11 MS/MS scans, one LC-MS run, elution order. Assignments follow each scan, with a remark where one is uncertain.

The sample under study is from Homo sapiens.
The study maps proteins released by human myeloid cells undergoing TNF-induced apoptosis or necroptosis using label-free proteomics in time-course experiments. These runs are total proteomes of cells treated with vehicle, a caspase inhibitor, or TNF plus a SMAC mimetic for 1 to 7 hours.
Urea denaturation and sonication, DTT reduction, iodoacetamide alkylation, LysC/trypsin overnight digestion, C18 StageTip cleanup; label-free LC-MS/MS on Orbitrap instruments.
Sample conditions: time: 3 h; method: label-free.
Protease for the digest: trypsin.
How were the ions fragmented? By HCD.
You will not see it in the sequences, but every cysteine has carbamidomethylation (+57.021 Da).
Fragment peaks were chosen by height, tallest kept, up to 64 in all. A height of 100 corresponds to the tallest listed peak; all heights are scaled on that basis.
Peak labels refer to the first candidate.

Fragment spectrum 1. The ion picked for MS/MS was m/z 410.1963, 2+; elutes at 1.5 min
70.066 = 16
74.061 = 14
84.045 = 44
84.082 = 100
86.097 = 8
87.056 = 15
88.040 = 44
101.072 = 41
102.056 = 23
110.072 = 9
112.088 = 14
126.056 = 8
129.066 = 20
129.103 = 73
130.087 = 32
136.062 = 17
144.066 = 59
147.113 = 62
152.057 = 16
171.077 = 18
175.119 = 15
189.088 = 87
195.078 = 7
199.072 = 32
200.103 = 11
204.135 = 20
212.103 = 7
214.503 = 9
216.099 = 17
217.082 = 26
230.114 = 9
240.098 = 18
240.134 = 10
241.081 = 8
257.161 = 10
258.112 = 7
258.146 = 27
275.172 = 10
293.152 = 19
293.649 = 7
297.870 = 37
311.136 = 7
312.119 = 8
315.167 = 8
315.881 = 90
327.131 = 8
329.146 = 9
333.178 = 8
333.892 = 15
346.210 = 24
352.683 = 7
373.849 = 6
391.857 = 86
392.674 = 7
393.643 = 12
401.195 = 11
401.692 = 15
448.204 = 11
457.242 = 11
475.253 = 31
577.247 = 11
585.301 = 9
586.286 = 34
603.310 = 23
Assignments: 147.113 is y1 +K, 275.172 is y2 +Q, 346.210 is y3 +A, 475.253 is y4 +E, 603.310 is y5 +Q, 352.683 is y6^2 +T, 217.082 is b2 +DT, 129.103 is y1-18, 130.087 is y1-17, 257.161 is y2-18, 258.146 is y2-17, 457.242 is y4-18, 585.301 is y5-18, 586.286 is y5-17, 293.152 is y5-18^2, 293.649 is y5-17^2, 199.072 is b2-18, 327.131 is b3-18, 88.040 is a1, 189.088 is a2, 401.195 is parent-18^2, 311.136 is internal-QEA-18, 329.146 is internal-QEA, 74.061 is immonium T, 84.045 is immonium E-18, 84.082 is immonium K-17, 101.072 is immonium Q, 102.056 is immonium E
Leading candidate: DTQEAQK (confidence 0.90)
Formula: C32H54N10O15
Explained intensity: 56%
Order not fixed by the main ion series: none

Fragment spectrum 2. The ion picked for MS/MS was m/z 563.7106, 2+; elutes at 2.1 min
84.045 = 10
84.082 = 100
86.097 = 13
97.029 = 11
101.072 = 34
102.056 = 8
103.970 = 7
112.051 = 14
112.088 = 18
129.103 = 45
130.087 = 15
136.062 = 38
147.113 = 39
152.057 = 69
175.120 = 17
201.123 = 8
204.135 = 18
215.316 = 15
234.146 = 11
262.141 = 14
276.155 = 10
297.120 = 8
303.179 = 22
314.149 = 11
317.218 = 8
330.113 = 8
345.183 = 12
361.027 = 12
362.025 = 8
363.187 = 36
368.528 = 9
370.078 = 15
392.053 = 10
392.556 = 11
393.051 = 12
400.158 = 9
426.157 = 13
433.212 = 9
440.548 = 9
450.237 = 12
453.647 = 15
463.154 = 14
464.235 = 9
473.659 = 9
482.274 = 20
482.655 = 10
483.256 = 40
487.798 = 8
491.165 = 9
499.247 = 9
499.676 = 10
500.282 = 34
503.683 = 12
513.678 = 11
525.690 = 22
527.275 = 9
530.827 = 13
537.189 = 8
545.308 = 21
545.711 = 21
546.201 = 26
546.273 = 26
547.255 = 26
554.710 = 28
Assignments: none made
Leading candidate: unidentified

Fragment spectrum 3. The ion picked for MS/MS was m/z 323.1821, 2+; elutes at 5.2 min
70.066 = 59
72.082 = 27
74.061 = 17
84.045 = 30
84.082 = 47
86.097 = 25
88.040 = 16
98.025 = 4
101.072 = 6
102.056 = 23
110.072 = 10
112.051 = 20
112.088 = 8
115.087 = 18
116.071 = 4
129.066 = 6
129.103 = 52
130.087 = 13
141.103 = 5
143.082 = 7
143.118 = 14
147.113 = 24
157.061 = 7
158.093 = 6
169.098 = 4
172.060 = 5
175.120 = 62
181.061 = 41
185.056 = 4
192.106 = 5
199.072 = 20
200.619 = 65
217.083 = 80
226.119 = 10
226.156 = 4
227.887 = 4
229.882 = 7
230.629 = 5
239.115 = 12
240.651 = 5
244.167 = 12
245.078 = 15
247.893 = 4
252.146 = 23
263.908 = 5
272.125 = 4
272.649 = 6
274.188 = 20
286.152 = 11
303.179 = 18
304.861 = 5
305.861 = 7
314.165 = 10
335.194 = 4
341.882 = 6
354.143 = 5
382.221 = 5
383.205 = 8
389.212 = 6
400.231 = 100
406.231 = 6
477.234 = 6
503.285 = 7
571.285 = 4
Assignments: 147.113 is y1 +K, 335.194 is y3 +ST, 406.231 is y4 +A, 503.285 is y5 +P, 252.146 is y5^2, 143.082 is b2 +AA, 129.103 is y1-18, 130.087 is y1-17, 115.087 is a2, 70.066 is immonium P, 74.061 is immonium T, 84.082 is immonium K-17
Leading candidate: AAPASTK (confidence 0.35); else anything else (confidence 0.65)

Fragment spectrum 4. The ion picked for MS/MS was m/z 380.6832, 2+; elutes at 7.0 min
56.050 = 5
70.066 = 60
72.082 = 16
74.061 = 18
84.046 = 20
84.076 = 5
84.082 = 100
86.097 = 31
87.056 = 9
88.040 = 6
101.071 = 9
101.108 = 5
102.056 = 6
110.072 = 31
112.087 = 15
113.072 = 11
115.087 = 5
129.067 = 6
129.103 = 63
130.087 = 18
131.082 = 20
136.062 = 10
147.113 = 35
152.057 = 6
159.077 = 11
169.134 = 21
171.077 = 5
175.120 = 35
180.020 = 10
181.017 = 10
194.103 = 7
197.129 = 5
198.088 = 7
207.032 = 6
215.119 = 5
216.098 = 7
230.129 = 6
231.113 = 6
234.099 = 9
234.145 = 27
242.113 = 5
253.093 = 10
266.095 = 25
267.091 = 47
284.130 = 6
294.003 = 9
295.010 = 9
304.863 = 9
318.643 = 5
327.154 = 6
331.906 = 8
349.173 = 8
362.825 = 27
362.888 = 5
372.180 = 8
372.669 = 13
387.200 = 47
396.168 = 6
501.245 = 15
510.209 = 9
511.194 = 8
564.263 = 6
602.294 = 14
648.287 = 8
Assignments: 175.120 is y1 +R, 387.200 is y3 +PD, 501.245 is y4 +N, 602.294 is y5 +T, 159.077 is b2 +AS, 242.113 is b3-18, 131.082 is a2, 70.066 is immonium P, 74.061 is immonium T, 87.056 is immonium N, 88.040 is immonium D, 112.087 is immonium R-17
Leading candidate: ASTNPDR (confidence 0.55); else anything else (confidence 0.45)

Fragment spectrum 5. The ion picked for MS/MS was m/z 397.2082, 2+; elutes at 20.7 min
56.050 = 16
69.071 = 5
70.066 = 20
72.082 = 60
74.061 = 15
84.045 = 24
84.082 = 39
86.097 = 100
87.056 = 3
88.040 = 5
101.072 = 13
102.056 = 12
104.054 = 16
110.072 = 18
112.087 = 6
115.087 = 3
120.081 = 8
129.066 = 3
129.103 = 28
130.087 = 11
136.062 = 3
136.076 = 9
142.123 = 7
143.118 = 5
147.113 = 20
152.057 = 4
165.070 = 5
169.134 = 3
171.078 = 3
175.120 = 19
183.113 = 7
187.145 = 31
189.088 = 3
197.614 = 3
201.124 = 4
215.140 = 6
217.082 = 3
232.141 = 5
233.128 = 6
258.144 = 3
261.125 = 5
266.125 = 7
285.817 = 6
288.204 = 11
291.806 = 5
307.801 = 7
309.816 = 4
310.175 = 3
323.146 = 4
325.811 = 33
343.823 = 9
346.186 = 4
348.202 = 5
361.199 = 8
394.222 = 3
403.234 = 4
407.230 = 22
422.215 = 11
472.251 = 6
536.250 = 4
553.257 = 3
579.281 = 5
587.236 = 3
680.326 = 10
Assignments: 147.113 is y1 +K, 310.175 is y2 +Y, 407.230 is y3 +P, 579.281 is y5 +GD, 680.326 is y6 +T, 215.140 is b2 +IT, 129.103 is y1-18, 130.087 is y1-17, 187.145 is a2, 70.066 is immonium P, 74.061 is immonium T, 84.082 is immonium K-17, 86.097 is immonium L/I, 88.040 is immonium D, 136.076 is immonium Y
Leading candidate: ITGDPYK (confidence 0.65); else anything else (confidence 0.35)

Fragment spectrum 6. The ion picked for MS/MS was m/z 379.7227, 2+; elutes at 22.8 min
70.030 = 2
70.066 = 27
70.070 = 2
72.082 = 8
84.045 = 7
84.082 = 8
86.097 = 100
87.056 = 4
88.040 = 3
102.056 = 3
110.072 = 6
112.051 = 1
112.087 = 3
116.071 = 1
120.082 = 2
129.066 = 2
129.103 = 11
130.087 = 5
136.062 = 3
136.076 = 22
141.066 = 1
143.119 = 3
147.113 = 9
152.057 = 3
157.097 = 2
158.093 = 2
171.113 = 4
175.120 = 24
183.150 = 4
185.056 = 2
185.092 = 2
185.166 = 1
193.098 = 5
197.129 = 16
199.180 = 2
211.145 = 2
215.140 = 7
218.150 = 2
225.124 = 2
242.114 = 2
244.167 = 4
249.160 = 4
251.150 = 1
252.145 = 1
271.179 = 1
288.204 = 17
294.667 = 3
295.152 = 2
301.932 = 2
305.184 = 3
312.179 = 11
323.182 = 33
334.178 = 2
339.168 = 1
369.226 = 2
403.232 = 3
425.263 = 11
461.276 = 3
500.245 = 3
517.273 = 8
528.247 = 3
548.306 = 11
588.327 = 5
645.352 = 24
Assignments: 147.113 is y1 +K, 218.150 is y2 +A, 305.184 is y3 +S, 461.276 is y5 +GV, 548.306 is y6 +S, 645.352 is y7 +P, 323.182 is y7^2, 211.145 is b2 +LP, 129.103 is y1-18, 130.087 is y1-17, 183.150 is a2, 157.097 is internal-GV, 185.092 is internal-PS, 242.114 is internal-PSG, 70.066 is immonium P, 72.082 is immonium V, 84.082 is immonium K-17, 86.097 is immonium L/I
Leading candidate: LPSGVSAK (confidence 0.80); else anything else (confidence 0.20)

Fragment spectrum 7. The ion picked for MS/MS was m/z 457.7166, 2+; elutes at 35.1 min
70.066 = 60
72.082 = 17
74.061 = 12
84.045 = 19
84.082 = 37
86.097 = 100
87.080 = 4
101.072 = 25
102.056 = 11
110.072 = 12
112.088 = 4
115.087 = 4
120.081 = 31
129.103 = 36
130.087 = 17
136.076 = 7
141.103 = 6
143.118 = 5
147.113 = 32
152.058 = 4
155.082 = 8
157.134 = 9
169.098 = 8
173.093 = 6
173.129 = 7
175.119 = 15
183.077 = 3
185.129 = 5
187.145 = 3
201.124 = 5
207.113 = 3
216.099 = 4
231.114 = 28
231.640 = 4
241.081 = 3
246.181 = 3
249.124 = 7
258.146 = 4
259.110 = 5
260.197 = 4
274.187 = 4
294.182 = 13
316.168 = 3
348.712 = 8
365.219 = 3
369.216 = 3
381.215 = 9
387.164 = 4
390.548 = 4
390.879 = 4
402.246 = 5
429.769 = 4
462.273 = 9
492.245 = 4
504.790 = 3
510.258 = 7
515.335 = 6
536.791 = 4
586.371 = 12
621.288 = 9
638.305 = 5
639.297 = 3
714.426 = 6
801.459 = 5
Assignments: 147.113 is y1 +K, 294.182 is y2 +F, 381.215 is y3 +S, 510.258 is y4 +E, 129.103 is y1-18, 130.087 is y1-17, 492.245 is y4-18, 621.288 is y5-17, 259.110 is b2-18, 387.164 is b3-18, 102.056 is a1, 249.124 is a2, 84.045 is immonium E-18, 84.082 is immonium K-17, 101.072 is immonium Q, 120.081 is immonium F
Leading candidate: EFQESFK (confidence 0.90)
Formula: C42H59N9O14
Explained intensity: 37%
Order not fixed by the main ion series: E1-Q3

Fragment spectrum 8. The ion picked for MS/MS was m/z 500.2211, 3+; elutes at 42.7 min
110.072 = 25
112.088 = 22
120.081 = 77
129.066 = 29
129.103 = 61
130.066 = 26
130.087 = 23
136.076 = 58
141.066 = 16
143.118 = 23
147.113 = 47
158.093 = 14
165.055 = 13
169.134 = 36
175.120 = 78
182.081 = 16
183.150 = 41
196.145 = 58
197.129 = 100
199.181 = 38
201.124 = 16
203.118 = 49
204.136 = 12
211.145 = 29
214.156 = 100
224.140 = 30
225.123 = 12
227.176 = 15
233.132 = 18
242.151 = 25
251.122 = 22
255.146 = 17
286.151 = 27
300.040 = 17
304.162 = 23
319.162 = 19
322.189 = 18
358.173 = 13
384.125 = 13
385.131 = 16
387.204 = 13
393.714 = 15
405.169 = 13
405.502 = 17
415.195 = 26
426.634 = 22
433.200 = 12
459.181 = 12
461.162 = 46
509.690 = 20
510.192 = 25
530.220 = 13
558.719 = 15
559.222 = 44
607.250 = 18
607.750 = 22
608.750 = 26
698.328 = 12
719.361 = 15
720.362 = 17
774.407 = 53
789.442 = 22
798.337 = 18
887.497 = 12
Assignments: none made
Leading candidate: none found

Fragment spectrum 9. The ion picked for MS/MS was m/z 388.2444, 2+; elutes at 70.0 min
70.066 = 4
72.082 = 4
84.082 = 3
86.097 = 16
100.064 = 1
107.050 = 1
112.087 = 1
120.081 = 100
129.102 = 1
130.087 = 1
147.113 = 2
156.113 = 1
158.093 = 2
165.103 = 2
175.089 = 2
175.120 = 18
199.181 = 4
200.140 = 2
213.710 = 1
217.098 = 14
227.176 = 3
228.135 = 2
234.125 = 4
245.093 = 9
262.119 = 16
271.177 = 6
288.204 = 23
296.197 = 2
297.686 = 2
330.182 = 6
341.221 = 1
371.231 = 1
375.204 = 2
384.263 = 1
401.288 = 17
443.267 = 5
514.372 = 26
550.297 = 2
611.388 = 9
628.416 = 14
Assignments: none made
Leading candidate: unassigned

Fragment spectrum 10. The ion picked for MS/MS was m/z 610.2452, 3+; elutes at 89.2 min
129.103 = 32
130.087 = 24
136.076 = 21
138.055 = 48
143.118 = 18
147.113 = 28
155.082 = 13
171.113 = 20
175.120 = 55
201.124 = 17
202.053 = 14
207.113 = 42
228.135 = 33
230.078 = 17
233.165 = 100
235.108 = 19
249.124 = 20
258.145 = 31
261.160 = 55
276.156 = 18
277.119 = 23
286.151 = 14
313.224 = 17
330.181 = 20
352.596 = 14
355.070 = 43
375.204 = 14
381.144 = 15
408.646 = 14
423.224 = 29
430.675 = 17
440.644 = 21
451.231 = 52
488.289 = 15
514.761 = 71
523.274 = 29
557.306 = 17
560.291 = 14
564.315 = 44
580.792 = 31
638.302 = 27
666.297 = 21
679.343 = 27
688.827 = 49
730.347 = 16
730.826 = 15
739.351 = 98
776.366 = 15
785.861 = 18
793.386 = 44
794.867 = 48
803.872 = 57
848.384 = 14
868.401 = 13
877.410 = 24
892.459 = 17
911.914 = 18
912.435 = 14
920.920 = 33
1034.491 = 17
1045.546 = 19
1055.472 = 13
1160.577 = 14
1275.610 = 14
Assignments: none made
Leading candidate: unidentified

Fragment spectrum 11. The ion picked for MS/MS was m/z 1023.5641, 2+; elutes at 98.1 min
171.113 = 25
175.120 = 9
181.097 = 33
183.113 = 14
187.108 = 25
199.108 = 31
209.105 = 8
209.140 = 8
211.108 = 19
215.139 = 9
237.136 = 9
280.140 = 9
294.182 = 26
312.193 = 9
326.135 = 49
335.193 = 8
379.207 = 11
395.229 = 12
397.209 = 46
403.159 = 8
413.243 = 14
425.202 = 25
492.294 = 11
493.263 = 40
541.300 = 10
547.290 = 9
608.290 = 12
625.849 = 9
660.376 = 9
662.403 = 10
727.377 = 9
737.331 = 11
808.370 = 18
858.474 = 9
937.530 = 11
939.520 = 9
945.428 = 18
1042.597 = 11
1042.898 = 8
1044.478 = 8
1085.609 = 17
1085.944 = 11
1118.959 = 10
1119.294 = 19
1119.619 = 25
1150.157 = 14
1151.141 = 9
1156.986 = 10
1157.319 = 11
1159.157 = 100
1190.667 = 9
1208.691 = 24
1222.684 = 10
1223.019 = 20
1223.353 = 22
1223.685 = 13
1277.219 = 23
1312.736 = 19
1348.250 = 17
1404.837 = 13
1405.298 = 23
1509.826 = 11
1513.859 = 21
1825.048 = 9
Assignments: none made
Leading candidate: no peptide assigned